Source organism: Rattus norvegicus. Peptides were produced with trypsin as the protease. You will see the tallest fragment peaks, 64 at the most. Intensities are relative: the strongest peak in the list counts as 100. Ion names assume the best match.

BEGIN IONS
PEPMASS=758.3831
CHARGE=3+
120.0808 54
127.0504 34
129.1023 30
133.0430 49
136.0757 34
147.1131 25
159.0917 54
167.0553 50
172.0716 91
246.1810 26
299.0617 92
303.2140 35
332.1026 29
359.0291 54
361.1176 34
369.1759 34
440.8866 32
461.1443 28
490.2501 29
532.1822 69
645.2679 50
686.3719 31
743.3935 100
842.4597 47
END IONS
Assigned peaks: y1 (147.1131) | y2 (246.1810) | y4 (490.2501) | y6 (686.3719) | y7 (743.3935) | y8 (842.4597) | b2 (172.0716) | b3 (332.1026) | b4 (461.1443) | b5 (532.1822) | b6 (645.2679) | y1-H2O (129.1023) | int. C[+57.0215]EA (361.1176) | int. GPVD (369.1759) | immonium C(cam) (133.0430)
Potential peptides: {"[+57.0215]-GGC[+57.0215]EAIVDTGTSLLVGPVDEVK": "75%", "other": "25%"}
Observed mass: 2272.127 Da